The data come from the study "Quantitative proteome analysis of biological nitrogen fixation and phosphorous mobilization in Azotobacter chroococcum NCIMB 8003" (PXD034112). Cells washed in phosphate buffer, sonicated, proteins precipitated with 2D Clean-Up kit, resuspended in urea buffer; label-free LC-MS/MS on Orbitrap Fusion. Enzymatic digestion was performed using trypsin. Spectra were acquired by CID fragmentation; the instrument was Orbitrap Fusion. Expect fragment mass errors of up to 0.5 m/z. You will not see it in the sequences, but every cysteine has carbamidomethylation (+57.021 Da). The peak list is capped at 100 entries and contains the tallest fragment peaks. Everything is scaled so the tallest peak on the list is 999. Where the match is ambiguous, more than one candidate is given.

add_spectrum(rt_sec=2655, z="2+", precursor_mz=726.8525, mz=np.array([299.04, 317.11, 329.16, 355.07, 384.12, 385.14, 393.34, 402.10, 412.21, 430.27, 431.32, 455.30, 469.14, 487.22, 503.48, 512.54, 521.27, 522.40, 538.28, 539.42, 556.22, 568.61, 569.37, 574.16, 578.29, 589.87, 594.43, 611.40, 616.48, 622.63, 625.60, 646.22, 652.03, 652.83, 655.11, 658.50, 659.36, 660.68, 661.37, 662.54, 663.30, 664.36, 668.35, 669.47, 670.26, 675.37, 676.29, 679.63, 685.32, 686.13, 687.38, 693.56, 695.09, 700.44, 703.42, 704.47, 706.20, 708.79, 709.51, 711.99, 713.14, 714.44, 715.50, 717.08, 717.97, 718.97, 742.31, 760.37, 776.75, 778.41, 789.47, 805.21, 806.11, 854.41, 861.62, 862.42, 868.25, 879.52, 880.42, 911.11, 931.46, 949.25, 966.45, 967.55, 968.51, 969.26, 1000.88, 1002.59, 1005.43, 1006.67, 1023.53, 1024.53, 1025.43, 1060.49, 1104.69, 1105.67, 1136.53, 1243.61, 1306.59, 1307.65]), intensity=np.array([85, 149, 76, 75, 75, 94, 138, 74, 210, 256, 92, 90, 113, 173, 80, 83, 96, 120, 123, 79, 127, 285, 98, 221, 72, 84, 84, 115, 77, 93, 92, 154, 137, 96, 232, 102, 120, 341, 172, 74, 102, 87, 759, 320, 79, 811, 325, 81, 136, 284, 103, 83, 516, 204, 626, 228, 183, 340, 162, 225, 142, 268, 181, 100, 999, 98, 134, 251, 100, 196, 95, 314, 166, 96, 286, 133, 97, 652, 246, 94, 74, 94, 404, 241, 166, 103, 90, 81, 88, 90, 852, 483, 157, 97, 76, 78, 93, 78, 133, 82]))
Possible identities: {"SGGDLGSFGPGQM(ox)VK": "99%"}
PTMs: oxidation on M13
Chemical formula: C61H97N17O22S
Monoisotopic mass: 1451.6715 Da
Mass error: +13.0 ppm
Share of listed intensity explained: 44%
Bond coverage: 9 of 14
Annotation: 299.04 = b4-H2O | 317.11 = b4 | 393.34 = y3 | 402.10 = a5 | 412.21 = b5-H2O | 430.27 = b5 | 431.32 = b5 M+1 | 469.14 = b6-H2O | 487.22 = b6 | 521.27 = y4 | 556.22 = b7-H2O | 578.29 = y5 | 675.37 = y6 | 676.29 = y6 M+1 | 703.42 = b8-H2O | 704.47 = b8-H2O M+1 | 717.97 = p-H2O++ | 760.37 = b9-H2O | 778.41 = b9 | 879.52 = y8 | 880.42 = y8 M+1 | 966.45 = y9 | 967.55 = y9 M+1 | 1023.53 = y10 | 1024.53 = y10 M+1 | 1060.49 = b12 | 1136.53 = y11 | 1306.59 = b14 | 1307.65 = b14 M+1